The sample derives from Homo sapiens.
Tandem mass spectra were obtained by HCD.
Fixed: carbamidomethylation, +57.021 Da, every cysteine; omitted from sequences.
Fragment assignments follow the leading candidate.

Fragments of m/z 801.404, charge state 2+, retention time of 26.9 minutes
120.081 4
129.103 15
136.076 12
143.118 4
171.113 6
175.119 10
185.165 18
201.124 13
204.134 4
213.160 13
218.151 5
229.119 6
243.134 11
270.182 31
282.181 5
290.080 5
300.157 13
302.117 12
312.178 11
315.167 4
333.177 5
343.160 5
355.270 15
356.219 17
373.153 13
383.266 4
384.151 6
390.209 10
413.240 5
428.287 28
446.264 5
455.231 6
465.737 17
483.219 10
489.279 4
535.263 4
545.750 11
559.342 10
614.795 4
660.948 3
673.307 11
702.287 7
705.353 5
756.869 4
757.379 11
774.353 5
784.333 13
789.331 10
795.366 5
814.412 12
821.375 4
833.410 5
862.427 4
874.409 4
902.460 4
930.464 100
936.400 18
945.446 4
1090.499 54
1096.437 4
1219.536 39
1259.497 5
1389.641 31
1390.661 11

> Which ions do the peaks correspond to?
y1 = 175.119 | y4 = 390.209 | y5 = 489.279 | y7 = 705.353 | y8 = 833.410 | y9 = 930.464 | y9^2 = 465.737 | y10 = 1090.499 | y10^2 = 545.750 | y11 = 1219.536 | y13 = 1389.641 | b2 = 213.160 | b3 = 270.182 | b4 = 383.266 | a2 = 185.165 | a4 = 355.270 | int. LG-CO = 143.118 | int. LG = 171.113 | int. EV-CO = 201.124 | int. EV = 229.119 | int. LE = 243.134 | int. EC = 290.080 | int. GLE = 300.157 | int. VSGA = 315.167 | int. LGLE = 413.240

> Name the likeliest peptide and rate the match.
VLGLECPQSEVSGAR
Estimated confidence: high

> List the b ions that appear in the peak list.
b2, b3 and b4.

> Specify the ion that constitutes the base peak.
What appears at m/z 930.464 is y9, namely the last 9 residues (PQSEVSGAR), charge 1+.

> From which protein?
Single-strand selective monofunctional uracil DNA glycosylase (SMUG1, Q53HV7), residues 126 to 140.